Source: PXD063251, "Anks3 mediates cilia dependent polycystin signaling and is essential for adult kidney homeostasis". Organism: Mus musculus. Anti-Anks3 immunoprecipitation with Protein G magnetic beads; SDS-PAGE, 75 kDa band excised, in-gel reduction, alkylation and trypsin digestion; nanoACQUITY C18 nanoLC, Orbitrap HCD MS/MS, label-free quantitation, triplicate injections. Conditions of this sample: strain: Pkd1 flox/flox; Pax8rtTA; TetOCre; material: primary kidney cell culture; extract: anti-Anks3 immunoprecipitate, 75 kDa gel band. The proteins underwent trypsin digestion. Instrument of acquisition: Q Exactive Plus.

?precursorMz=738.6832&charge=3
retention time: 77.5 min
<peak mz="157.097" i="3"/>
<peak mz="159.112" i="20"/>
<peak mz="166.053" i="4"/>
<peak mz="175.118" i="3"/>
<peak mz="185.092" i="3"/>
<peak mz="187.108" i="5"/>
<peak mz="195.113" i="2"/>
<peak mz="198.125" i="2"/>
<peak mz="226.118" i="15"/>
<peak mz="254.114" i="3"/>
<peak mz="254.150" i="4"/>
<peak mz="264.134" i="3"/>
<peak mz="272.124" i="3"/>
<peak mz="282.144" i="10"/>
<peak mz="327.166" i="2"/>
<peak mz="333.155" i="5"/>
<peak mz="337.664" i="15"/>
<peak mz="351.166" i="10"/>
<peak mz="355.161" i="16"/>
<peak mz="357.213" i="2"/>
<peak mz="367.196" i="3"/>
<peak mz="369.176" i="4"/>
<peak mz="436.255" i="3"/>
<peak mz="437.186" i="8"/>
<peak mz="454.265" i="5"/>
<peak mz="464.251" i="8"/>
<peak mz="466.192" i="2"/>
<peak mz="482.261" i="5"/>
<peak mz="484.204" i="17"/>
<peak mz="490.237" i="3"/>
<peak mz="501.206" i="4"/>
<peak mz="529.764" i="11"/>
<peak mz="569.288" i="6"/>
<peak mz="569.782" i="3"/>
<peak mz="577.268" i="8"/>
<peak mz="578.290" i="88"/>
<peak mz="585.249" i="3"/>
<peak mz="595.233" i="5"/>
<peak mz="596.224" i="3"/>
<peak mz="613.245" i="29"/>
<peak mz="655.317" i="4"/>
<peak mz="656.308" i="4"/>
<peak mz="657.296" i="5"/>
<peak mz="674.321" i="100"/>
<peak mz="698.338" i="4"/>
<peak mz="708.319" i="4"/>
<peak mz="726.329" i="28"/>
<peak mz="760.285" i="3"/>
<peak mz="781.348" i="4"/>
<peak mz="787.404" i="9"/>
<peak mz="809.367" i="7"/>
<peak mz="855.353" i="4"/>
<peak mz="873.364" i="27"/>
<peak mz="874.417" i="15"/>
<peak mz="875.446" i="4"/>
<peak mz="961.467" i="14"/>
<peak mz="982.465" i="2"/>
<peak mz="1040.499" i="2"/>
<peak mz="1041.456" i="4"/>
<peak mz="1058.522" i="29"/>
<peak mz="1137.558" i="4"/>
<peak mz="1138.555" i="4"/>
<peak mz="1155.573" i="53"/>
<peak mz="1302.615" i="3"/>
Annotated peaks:
y1 +R: 175.118
y4 +NNS: 490.237
y5 +S: 577.268
y6 +P: 674.321
y6^2: 337.664
y7 +L: 787.404
y9 +SS: 961.467
y10 +P: 1058.522
y10^2: 529.764
y11 +P: 1155.573
y11^2: 578.290
y12 +M[+15.9949]: 1302.615
b2 +SV: 187.108
y6-H2O: 656.308
y6-NH3: 657.296
y11-H2O: 1137.558
y11-NH3: 1138.555
y11-H2O^2: 569.288
y11-NH3^2: 569.782
b9-H2O: 1041.456
a2: 159.112
internal PS-CO: 157.097
internal PS: 185.092
internal PP: 195.113
internal PQ-CO: 198.125
internal PQ: 226.118
internal PSS-H2O: 254.114
internal PPS-H2O: 264.134
internal PSS: 272.124
internal PPS: 282.144
internal PQE: 355.161
internal PPSS: 369.176
internal PPSSL: 482.261
internal PQEE: 484.204
internal PQEEE: 613.245
internal PQEEEI: 726.329
Candidate: SVPQEEEIM[+15.9949]PPSSLPSNNSR
Reliability: 0.99
Molecular formula: C91H148N26O36S; Calculated monoisotopic mass: 2213.0270 Da; Mass error: +0.3 ppm; Explained intensity: 78%; Bonds covered: 10 of 19; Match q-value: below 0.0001; Neutral mass: 2213.028 Da